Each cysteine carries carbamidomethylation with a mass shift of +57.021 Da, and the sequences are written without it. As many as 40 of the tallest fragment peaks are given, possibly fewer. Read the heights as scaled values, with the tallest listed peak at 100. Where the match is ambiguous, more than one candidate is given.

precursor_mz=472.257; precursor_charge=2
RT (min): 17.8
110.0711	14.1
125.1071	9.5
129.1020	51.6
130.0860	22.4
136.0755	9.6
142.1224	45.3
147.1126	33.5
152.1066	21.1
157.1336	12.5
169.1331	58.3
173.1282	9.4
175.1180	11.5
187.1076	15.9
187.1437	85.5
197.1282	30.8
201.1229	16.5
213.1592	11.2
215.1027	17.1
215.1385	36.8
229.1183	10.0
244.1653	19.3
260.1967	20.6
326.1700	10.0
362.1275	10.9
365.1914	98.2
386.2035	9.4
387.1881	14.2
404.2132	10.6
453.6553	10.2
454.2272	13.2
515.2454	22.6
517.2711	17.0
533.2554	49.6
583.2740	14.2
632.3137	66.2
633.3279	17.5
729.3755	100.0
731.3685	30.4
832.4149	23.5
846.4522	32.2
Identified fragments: 147.11 [y(1)], 404.21 [y(3)], 533.26 [y(4)], 729.38 [y(6)], 365.19 [y(6)^2+], 215.14 [b(2)], 129.10 [y(1)-18], 130.09 [y(1)-17], 386.20 [y(3)-18], 387.19 [y(3)-17], 515.25 [y(4)-18], 197.13 [b(2)-18], 187.14 [a(2)], 201.12 [internal VE-28], 229.12 [internal VE], 326.17 [internal PVE], 454.23 [internal PVEQ], 583.27 [internal PVEQE]
Putative IDs:
1. LTPVEQEK	confident
Modified residues: none
Formula: C41H70N10O15
Monoisotopic mass: 942.5022 Da
Intensity explained: 57%
Backbone bonds with an ion: 4 of 7
From protein: Urease subunit gamma (ureA, A0AAP4DHM7)
Species: Bacillus amyloliquefaciens
Measured neutral mass: 942.499 Da
Residues whose order the peaks leave open: L1-T2, P3-V4, Q6-E7

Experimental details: The sample comes from Bacillus amyloliquefaciens. Recorded for this sample: strain: Ba168 (CGMCC 6462); material: culture supernatant proteins; medium: inorganic nitrogen medium (glucose, ammonium sulfate); time: 72 h; extract: ammonium sulfate precipitate, tryptic digest. The proteins underwent trypsin digestion. The spectra were recorded on Q Exactive.